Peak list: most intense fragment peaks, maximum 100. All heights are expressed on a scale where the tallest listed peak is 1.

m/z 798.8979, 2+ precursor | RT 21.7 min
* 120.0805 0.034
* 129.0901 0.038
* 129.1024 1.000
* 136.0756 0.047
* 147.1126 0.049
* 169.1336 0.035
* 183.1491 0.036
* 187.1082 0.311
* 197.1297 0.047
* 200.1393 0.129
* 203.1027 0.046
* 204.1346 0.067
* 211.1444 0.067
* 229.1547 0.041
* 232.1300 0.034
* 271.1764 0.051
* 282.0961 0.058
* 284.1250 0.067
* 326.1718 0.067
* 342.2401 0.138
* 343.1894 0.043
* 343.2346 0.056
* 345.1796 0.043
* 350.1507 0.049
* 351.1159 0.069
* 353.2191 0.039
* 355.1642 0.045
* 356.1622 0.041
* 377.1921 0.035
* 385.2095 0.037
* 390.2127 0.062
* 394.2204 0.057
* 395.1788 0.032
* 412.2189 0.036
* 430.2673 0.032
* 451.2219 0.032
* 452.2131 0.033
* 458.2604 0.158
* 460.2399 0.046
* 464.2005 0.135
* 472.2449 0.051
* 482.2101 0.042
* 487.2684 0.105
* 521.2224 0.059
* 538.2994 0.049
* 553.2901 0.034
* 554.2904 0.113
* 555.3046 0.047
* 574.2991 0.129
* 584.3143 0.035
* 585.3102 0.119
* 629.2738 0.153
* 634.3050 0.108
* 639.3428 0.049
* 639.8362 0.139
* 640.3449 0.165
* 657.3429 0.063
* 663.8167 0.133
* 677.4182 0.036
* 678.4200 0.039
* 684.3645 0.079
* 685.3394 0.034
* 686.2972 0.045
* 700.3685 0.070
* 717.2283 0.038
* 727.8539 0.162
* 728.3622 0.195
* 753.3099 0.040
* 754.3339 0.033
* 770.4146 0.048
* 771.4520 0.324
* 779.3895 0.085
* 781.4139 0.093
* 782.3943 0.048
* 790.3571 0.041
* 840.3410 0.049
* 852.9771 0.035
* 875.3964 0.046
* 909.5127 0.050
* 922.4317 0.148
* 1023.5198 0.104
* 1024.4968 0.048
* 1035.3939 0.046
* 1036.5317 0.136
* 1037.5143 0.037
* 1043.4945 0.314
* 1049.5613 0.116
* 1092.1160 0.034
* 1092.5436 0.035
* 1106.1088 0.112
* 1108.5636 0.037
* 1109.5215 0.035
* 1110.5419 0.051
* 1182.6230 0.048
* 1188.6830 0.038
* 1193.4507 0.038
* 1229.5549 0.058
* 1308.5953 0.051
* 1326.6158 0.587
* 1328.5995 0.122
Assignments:
y1 +K	147.11
y2 +G	204.13
y3 +W	390.21
y4 +P	487.27
y5 +S	574.30
y7 +WD	875.40
y9 +PA	1043.49
y11 +GE	1229.55
y12 +P	1326.62
y12++	663.82
y13++ +K	727.85
b3 +AAK	271.18
b6 +PGE	554.29
b7++ +P	326.17
b11	1110.54
y1-H2O	129.10
y2-NH3	187.11
y12-H2O	1308.60
internal PGE	284.13
internal GEPA	355.16
internal KPGE	412.22
internal PGEPA	452.21
y13++ 13C	728.36
Best match: AAKPGEPAWDSPWGK
Assignment confidence: 0.99
Mods: none | Precursor mass error: +5.0 ppm | Cleavages seen: 11 of 14 | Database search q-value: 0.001 | From protein: Cysteine--tRNA ligase (cysS, A0A1M6G3N2)

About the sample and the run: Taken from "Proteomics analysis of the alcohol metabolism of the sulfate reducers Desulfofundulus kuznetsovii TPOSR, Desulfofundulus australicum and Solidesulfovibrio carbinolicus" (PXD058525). The sample: organism: Desulfofundulus kuznetsovii; strain: TPOSR; material: cells; genotype: wild type; treatment: electron donor: butanol; dose: 5 mM; medium: sulfate basal medium with cobalt and vitamin B12; time: mid-exponential phase; setting: 55 °C. The proteins were cleaved with trypsin. The spectra come from Orbitrap Exploris 480, and fragmentation was by HCD.